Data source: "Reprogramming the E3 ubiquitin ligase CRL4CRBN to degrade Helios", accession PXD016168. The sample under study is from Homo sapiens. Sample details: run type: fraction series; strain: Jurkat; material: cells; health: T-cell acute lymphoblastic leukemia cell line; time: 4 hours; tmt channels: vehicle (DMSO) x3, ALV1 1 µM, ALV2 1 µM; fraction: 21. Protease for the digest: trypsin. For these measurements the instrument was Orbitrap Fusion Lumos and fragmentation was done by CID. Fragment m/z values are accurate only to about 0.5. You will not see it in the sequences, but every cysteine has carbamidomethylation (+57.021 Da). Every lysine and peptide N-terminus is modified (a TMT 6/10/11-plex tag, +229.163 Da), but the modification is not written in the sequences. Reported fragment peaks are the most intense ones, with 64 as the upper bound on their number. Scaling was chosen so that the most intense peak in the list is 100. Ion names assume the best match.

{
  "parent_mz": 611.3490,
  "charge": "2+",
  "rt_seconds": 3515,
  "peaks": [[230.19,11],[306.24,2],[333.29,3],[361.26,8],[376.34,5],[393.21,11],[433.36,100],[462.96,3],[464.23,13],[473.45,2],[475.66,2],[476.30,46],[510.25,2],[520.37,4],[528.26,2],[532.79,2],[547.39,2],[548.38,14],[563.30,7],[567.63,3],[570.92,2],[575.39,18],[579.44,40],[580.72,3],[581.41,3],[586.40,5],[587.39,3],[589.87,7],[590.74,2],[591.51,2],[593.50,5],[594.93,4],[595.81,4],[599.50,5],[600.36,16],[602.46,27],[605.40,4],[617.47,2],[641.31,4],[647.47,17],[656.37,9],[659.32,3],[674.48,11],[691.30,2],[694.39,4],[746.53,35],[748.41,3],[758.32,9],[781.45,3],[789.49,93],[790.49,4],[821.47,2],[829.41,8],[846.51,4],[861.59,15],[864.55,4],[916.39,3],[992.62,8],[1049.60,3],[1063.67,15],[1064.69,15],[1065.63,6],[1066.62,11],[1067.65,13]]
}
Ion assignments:
  433.36 y2
  789.49 b5
  476.30 b2
  746.53 y5
  602.46 parent-18^2+
  575.39 b3
  647.47 y4
  861.59 y6
  548.38 y3
  674.48 b4
  656.37 b4-18
  361.26 b1
  376.34 y1
  790.49 b5 13C
  846.51 b6
  333.29 a1
  547.39 a3
Best match: MDVVDGK (99%)
Modified residues: only the fixed ones
Formula: C47[13C]8H94N10[15N]2O16S
Precursor error: -0.5 ppm
Explained intensity: 59%
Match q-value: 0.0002
Taxon: Homo sapiens
Measured neutral mass: 1220.683 Da